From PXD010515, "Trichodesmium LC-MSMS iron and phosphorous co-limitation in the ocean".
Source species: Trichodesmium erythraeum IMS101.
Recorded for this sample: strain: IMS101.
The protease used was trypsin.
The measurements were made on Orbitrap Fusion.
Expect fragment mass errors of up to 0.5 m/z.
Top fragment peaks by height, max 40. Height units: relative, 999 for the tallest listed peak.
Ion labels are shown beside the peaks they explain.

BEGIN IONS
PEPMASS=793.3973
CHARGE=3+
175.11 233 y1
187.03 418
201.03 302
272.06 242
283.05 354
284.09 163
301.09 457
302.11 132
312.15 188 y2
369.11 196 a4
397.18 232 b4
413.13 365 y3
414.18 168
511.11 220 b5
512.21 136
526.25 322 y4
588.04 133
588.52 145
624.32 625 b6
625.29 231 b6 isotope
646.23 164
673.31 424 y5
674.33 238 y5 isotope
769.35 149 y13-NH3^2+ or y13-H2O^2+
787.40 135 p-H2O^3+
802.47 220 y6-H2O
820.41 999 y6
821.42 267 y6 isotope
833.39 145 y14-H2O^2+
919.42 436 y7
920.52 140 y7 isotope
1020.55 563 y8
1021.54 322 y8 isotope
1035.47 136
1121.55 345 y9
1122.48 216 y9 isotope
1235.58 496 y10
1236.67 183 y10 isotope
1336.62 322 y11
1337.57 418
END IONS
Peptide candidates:
1. [-17.0265]-QVGENLAEAFTNTTVFFITHR 99%
Modified residues: cyclisation to pyroglutamate on the N-terminus; Chemical formula: C108H160N28O33; Monoisotopic mass: 2377.1703 Da; Protein match: Cyclic nucleotide-regulated ABC bacteriocin/lantibiotic exporters (Tery_1352, Q116A9); Location: 934-954; Order taken from the database: Q1-E4, A7-F10